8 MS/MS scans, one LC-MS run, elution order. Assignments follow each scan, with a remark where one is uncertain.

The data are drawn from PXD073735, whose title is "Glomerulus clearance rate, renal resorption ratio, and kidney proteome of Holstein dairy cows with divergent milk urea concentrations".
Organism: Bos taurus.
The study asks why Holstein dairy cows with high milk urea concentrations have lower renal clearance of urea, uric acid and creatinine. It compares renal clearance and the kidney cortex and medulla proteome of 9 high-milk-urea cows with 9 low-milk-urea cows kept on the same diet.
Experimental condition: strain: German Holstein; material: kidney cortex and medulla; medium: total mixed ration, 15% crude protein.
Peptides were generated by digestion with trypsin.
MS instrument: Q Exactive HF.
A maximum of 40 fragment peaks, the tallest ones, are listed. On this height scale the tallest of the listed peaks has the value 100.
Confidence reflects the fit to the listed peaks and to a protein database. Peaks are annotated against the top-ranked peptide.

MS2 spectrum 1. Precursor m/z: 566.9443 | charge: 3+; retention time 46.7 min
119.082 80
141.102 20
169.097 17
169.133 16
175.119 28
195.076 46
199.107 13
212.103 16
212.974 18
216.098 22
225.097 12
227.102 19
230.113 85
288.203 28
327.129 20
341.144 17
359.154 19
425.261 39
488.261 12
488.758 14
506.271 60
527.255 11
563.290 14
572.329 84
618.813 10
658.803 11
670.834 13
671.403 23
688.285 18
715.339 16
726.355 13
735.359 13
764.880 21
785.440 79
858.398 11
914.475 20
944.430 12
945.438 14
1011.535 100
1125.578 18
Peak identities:
- y1, 175.119
- y2, 288.203
- y3, 425.261
- y4, 572.329
- y5, 671.403
- y6, 785.440
- y7, 914.475
- y8, 1011.535
- y8++, 506.271
- y9, 1125.578
- y9++, 563.290
- y11++, 670.834
- y12++, 735.359
- b2, 230.113
- b3, 359.154
- b6, 688.285
- y10-NH3++, 618.813
- y12-H2O++, 726.355
- b2-H2O, 212.103
- b3-H2O, 341.144
- internal PE-CO, 199.107
- internal SQ, 216.098
- internal PE, 227.102
Ranking:
1. TQESQNPENVFHIR: 99%

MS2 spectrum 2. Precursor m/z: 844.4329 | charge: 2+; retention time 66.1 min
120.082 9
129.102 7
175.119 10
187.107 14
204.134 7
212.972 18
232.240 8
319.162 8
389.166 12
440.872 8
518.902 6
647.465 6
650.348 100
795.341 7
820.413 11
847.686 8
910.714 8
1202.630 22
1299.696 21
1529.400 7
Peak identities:
- y2, 204.134
- y3, 319.162
- y7, 820.413
- y11, 1202.630
- y12, 1299.696
- y12++, 650.348
- b2, 187.107
- b4, 389.166
- y1-H2O, 129.102
Ranking:
1. VSSDPPATITWTLN[+0.9840]GK: 90%

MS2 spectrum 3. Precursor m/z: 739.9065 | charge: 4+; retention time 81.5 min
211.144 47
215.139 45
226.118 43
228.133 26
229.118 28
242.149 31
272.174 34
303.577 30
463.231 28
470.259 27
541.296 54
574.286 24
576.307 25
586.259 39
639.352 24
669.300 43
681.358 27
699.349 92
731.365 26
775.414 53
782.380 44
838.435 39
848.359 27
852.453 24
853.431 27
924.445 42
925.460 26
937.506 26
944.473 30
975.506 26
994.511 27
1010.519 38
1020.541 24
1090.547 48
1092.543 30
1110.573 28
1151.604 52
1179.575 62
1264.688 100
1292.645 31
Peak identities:
- y2, 215.139
- b9, 852.453
- b12, 1151.604
- b12++, 576.307
- b13, 1264.688
- y9-NH3, 925.460
Ranking:
1. KPTGGPSVQEGLLPISTAAPLTLGN[+0.9840]NQVVP: 20%
2. KPTGGPSVQEGLLPISTAAPLTLGNN[+0.9840]QVVP: 20%
3. KPTGGPSVQEGLLPISTAAPLTLGNNQVVP selected as M+1: 10%
4. KPTGGPSVQEGLLPISTAAPLTLGNNQ[+0.9840]VVP: 5%
Either deamidation, or the instrument picked a heavier isotope.

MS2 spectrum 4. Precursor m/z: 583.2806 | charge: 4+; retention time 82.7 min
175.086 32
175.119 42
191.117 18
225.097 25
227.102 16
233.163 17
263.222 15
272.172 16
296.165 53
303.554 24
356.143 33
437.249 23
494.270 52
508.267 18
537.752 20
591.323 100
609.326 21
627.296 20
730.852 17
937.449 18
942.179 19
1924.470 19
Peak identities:
- y1, 175.119
- y3, 437.249
- y4, 494.270
- y5, 591.323
- y5++, 296.165
- y8, 937.449
- y9++, 537.752
- y12++, 730.852
- internal SH, 225.097
- internal PE, 227.102
- internal PEE, 356.143
Ranking:
1. LPEEWSQWLSHSGW[+15.9949]PGYVR: 35%

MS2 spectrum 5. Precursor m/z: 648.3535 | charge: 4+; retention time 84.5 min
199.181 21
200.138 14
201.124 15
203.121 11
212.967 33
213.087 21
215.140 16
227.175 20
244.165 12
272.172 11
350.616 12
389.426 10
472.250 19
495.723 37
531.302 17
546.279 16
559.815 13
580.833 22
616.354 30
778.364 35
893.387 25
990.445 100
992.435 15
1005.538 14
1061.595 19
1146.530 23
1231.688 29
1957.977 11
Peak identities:
- y4, 546.279
- y6, 778.364
- y7, 893.387
- y8, 990.445
- y8++, 495.723
- y10, 1146.530
- b2, 227.175
- b10, 1061.595
- b10++, 531.302
- b11++, 580.833
- b12, 1231.688
- b12++, 616.354
- a2, 199.181
- internal SI, 201.124
- internal PD, 213.087
- internal IT, 215.140
Ranking:
1. LLLAHPSITDVAVIGVPDMTWGQR selected as M+1: 90%

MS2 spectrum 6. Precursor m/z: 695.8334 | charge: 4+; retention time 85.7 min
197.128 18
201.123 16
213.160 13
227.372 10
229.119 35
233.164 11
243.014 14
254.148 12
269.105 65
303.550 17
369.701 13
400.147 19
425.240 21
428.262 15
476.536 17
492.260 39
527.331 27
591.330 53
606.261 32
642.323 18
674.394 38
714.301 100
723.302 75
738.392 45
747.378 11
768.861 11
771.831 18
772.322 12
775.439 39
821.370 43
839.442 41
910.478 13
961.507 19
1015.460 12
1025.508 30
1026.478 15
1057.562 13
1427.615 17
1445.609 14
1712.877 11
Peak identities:
- y4, 492.260
- y5, 591.330
- y6, 738.392
- y6++, 369.701
- y7, 839.442
- y8, 910.478
- y9, 1025.508
- b2, 269.105
- b3, 400.147
- b10++, 606.261
- b12, 1445.609
- b12++, 723.302
- b13++, 771.831
- b14++, 821.370
- y4-CH4SO, 428.262
- y5-CH4SO, 527.331
- y6-CH4SO, 674.394
- y9-CH4SO, 961.507
- b12-H2O, 1427.615
- b12-H2O++, 714.301
- internal PV, 197.128
- internal LD-CO, 201.123
- internal VL, 213.160
- internal LD, 229.119
- internal PVLD, 425.240
Ranking:
1. MHMFQLHGNDFSPVLDATFVM[+15.9949]VAR selected as M+1: 99%

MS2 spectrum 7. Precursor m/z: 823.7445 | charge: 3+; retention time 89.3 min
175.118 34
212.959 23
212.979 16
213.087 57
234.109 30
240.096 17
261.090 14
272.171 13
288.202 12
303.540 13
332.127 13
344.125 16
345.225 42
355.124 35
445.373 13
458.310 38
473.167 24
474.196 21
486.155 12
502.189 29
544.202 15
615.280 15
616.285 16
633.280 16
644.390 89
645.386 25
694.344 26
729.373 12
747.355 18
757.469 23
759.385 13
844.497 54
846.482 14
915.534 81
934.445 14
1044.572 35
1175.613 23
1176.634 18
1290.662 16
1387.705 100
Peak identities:
- y1, 175.118
- y2, 288.202
- y3, 345.225
- y4, 458.310
- y5, 644.390
- y6, 757.469
- y7, 844.497
- y8, 915.534
- y9, 1044.572
- y10, 1175.613
- y11, 1290.662
- y12, 1387.705
- y12++, 694.344
- b5, 633.280
- b8, 934.445
- y13-NH3++, 759.385
- b2-H2O, 240.096
- b3-H2O, 355.124
- b4-H2O, 502.189
- b5-H2O, 615.280
- internal PD, 213.087
- internal ME, 261.090
- internal MEA, 332.127
- internal PDM, 344.125
- internal PDME, 473.167
- internal PDMEA, 544.202
- b5-H2O iso1, 616.285
Ranking:
1. EQDFITSLFPDMEASLWIGLR selected as M+1: 99%

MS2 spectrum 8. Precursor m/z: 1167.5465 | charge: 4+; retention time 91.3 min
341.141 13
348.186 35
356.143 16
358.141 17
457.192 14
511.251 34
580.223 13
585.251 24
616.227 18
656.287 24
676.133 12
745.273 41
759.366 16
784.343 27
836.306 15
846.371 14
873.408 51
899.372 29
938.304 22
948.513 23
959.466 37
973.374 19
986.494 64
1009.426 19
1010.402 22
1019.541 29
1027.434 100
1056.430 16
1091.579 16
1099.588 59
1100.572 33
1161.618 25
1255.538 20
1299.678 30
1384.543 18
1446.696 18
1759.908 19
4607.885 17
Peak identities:
- y3, 348.186
- y4, 511.251
- y6, 759.366
- y7, 873.408
- y8, 986.494
- y9, 1099.588
- y11, 1299.678
- y19++, 1100.572
- b3, 356.143
- b4, 457.192
- b5, 585.251
- b6, 656.287
- b7, 784.343
- b8, 899.372
- b9, 1027.434
- b11, 1255.538
- y19-H2O++, 1091.579
- b9-H2O, 1009.426
- b9-NH3, 1010.402
- internal PME, 358.141
- internal PMEEE, 616.227
- internal PMEEEE, 745.273
Ranking:
1. PEETQAQDQPMEEEEVETFAFQAEIAQLM[+15.9949]SLIINTFYSNK selected as M+2: 85%